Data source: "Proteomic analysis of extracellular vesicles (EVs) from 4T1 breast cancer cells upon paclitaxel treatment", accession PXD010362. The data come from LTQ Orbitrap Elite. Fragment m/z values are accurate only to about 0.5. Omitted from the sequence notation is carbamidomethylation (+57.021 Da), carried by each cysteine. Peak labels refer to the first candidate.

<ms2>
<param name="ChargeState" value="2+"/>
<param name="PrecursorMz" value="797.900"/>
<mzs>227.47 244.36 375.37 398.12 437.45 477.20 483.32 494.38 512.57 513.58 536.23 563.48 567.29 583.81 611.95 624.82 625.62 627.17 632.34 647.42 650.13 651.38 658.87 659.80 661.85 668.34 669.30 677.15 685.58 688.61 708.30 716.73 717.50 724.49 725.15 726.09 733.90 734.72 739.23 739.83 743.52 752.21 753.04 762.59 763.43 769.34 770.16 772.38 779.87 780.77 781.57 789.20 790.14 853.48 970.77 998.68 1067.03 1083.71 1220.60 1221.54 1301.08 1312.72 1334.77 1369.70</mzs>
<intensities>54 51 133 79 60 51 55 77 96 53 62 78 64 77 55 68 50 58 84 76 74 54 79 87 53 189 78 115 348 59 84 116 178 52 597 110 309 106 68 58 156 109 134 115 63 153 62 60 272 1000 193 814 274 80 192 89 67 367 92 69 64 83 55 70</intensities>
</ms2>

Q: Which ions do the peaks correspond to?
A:
* 375.37 = y3
* 512.57 = y4
* 724.49 = y6
* 1312.72 = y10
* 1369.70 = y11
* 685.58 = y11++
* 733.90 = y12++
* 708.30 = b6
* 970.77 = b8
* 1083.71 = b9
* 1220.60 = b10
* 1334.77 = b11
* 725.15 = b12++
* 244.36 = y2-NH3
* 494.38 = y4-H2O
* 998.68 = y8-NH3
* 563.48 = b5-NH3
* 853.48 = b7-H2O
* 789.20 = parent-H2O++
* 1221.54 = b10 isotope

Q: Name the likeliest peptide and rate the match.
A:
1) KPGCHQYVIHNNK	very strong

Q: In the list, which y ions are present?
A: y3, y4, y6, y10, y11 and y12.

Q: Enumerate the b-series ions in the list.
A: b6, b8, b9, b10, b11 and b12.

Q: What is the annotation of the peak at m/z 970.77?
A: m/z 970.77 is due to b8, that is, the first 8 residues (KPGCHQYV), charge 1+.